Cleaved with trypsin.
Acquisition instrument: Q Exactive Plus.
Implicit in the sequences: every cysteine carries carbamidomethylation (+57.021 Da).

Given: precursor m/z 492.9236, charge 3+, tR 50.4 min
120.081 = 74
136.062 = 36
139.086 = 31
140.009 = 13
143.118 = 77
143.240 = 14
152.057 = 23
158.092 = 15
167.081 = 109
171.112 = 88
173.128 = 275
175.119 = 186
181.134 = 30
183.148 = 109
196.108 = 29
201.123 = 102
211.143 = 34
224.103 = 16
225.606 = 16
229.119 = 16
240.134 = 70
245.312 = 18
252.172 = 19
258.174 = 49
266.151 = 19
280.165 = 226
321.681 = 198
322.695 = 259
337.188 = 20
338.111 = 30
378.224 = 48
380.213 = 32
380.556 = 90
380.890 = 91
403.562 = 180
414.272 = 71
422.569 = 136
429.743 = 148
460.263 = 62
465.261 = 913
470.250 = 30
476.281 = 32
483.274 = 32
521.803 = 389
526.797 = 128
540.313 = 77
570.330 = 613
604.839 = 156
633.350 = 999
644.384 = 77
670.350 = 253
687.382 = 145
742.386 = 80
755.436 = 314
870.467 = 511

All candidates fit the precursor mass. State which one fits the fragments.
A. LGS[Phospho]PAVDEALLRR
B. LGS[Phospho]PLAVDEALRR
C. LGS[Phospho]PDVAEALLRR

Candidate B: LGS[Phospho]PLAVDEALRR. Ion matches (b and y): 5 for A, 10 for B and 5 for C.

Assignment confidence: secure, 99%
Fragment ions: 143.118 a2, 158.092 y1-17, 171.112 b2, 175.119 y1, 183.148 internal PL-28, 211.143 internal PL, 240.134 b3-98, 258.174 y4(2+), 322.695 y5(2+), 337.188 b4-98, 338.111 b3, 380.556 y10(3+), 380.890 y10(3+)+i, 429.743 y7(2+), 460.263 prec-98(3+), 465.261 y8(2+), 521.803 y9(2+), 570.330 y10(2+), 604.839 y11-98(2+), 633.350 y12-98(2+), 644.384 y5, 742.386 y6-17